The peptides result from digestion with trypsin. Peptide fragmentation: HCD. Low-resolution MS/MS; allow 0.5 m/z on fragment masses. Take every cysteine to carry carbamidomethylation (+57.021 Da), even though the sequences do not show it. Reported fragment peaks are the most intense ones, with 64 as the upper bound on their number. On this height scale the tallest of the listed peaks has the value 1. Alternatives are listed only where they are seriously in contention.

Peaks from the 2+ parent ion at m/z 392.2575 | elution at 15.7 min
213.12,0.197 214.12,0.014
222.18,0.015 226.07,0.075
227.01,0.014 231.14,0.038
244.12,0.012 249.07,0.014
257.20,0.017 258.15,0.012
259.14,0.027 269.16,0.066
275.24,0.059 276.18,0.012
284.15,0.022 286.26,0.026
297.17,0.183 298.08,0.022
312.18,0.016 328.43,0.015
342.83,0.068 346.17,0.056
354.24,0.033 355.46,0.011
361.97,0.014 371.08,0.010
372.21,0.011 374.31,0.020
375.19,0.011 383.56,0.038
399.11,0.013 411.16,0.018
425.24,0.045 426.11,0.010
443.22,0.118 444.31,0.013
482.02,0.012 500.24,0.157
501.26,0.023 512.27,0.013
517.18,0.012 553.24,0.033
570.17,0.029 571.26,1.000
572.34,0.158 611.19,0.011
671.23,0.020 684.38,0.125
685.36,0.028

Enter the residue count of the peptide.
It has 8 residues.

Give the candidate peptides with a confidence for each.
1) VIAGPAKK (prob. 99%)

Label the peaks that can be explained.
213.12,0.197 [b2] 214.12,0.014 [unknown]
222.18,0.015 [unknown] 226.07,0.075 [unknown]
227.01,0.014 [unknown] 231.14,0.038 [unknown]
244.12,0.012 [unknown] 249.07,0.014 [unknown]
257.20,0.017 [unknown] 258.15,0.012 [unknown]
259.14,0.027 [unknown] 269.16,0.066 [unknown]
275.24,0.059 [y2] 276.18,0.012 [unknown]
284.15,0.022 [b3] 286.26,0.026 [y6²⁺]
297.17,0.183 [unknown] 298.08,0.022 [unknown]
312.18,0.016 [unknown] 328.43,0.015 [unknown]
342.83,0.068 [y7²⁺] 346.17,0.056 [y3]
354.24,0.033 [unknown] 355.46,0.011 [unknown]
361.97,0.014 [unknown] 371.08,0.010 [unknown]
372.21,0.011 [unknown] 374.31,0.020 [unknown]
375.19,0.011 [unknown] 383.56,0.038 [unknown]
399.11,0.013 [unknown] 411.16,0.018 [unknown]
425.24,0.045 [y4-H2O] 426.11,0.010 [y4-H2O iso1]
443.22,0.118 [y4] 444.31,0.013 [y4 iso1]
482.02,0.012 [unknown] 500.24,0.157 [y5]
501.26,0.023 [y5 iso1] 512.27,0.013 [unknown]
517.18,0.012 [unknown] 553.24,0.033 [y6-H2O]
570.17,0.029 [unknown] 571.26,1.000 [y6]
572.34,0.158 [y6 iso1] 611.19,0.011 [unknown]
671.23,0.020 [unknown] 684.38,0.125 [y7]
685.36,0.028 [y7 iso1]

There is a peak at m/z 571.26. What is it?
At m/z 571.26: y6, corresponding to the last 6 residues (AGPAKK), charge 1+.

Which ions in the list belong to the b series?
b2 and b3.

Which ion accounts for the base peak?
m/z 571.26 is y6: the last 6 residues (AGPAKK), charge 1+.

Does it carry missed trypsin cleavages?
Yes, 1: after K7.